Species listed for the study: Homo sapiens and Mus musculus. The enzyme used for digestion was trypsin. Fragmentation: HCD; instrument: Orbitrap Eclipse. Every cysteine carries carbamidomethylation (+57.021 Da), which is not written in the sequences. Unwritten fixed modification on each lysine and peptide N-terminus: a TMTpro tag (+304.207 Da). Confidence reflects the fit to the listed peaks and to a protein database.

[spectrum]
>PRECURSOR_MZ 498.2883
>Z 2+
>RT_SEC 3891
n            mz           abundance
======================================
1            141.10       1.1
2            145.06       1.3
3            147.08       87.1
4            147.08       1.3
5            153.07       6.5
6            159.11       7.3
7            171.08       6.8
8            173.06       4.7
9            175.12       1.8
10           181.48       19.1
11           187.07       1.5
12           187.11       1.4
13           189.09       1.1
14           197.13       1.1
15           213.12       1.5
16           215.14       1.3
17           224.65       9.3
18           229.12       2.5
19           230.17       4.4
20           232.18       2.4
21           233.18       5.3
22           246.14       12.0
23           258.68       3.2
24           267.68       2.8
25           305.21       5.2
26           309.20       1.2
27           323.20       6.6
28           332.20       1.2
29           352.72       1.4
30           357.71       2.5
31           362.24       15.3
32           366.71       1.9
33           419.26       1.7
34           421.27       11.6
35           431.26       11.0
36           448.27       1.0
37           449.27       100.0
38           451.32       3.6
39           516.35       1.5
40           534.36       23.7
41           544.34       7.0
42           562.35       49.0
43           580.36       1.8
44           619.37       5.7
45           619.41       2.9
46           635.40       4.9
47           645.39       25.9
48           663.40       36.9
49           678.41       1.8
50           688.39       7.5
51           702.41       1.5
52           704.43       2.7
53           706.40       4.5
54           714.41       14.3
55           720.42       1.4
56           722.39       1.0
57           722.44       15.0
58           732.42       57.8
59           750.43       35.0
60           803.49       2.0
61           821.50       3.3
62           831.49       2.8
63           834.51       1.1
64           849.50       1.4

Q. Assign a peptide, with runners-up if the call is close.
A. GSITSVQ (firm, 99%)

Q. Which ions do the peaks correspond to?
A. 147.08 (y1) | 159.11 (internal-SV-28) | 171.08 (internal-TS-18) | 187.11 (internal-SV) | 189.09 (internal-TS) | 197.13 (internal-IT-18) | 215.14 (internal-IT) | 229.12 (y2-17) | 246.14 (y2) | 305.21 (tag ion) | 362.24 (b1) | 421.27 (a2) | 431.26 (b2-18) | 449.27 (b2) | 534.36 (a3) | 544.34 (b3-18) | 562.35 (b3) | 635.40 (a4) | 645.39 (b4-18) | 663.40 (b4) | 722.44 (a5) | 732.42 (b5-18) | 750.43 (b5) | 821.50 (a6) | 831.49 (b6-18) | 849.50 (b6)

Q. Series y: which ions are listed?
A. y1 and y2.

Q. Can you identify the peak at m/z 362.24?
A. The peak at m/z 362.24 is b1: the first residue (G), charge 1+.

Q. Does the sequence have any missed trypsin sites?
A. Zero missed sites.